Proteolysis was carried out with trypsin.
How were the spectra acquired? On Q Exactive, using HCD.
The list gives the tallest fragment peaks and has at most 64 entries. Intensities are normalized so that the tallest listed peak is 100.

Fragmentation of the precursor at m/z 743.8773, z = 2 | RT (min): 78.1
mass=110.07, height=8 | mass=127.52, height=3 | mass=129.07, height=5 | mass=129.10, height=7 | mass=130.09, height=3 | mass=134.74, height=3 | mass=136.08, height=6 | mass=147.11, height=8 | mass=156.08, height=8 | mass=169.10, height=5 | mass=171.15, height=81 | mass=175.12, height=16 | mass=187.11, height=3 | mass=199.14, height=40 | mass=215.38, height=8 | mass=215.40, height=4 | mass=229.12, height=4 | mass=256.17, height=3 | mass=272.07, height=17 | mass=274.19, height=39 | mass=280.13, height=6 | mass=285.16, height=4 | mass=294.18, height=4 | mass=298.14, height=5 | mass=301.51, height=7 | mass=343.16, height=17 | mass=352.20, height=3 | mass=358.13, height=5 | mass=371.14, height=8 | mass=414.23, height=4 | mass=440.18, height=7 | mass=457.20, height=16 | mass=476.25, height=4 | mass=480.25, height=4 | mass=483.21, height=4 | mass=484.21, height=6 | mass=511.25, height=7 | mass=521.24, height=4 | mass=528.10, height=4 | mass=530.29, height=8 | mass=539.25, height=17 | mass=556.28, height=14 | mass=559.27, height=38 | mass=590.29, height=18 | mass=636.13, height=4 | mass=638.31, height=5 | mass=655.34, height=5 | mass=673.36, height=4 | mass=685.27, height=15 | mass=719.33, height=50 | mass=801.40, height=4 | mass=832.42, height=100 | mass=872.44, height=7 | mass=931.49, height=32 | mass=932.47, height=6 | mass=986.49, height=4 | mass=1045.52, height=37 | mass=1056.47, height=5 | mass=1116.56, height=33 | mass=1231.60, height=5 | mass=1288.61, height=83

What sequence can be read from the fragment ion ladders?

Neutral precursor mass: 1485.740 Da, from m/z 743.8773 at charge 2+.

Stepping through the y ions from the C-terminus, beginning from water plus a proton (19.018):
y1 175.12: +156.10 = R
y2 274.19: +99.07 = V
y 590.29: +316.10 = an open gap
y 719.33: +129.04 = E
y 832.42: +113.09 = L/I
y 931.49: +99.07 = V
y 1045.52: +114.03 = N
y 1116.56: +71.04 = A
y 1231.60: +115.04 = D
y 1288.61: +57.01 = G
Beyond the last y ion, up to the whole peptide (MH+): 198.14 = possibly V + V

Take a proton (1.007) as the start and read the b series from the N-terminus:
b2 199.14: +198.13 = possibly V + V
b3 256.17: +57.03 = G
b 556.28: +300.11 = a mass that would fit H + Y, or N + W
b 655.34: +99.06 = V

The steps fix [gap 198.13]GDANVLE[gap 316.10]VR, where a mass stands for residues that they leave open. Read L as L or I.

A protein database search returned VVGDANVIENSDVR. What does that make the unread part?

198.13: VV, 198.137 by calculation
316.10: NSD, 316.102 by calculation
Peptide mass: 1485.742 Da (calculated).

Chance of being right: 0.99
Fragment annotation:
  171.15 a(2)
  175.12 y(1)
  199.14 b(2)
  256.17 b(3)
  274.19 y(2)
  285.16 ANV internal
  343.16 VGDA internal
  358.13 GDAN internal
  539.25 b(6)-NH3
  556.28 b(6)
  590.29 y(5)
  638.31 b(7)-NH3
  655.34 b(7)
  719.33 y(6)
  832.42 y(7)
  931.49 y(8)
  1045.52 y(9)
  1116.56 y(10)
  1231.60 y(11)
  1288.61 y(12)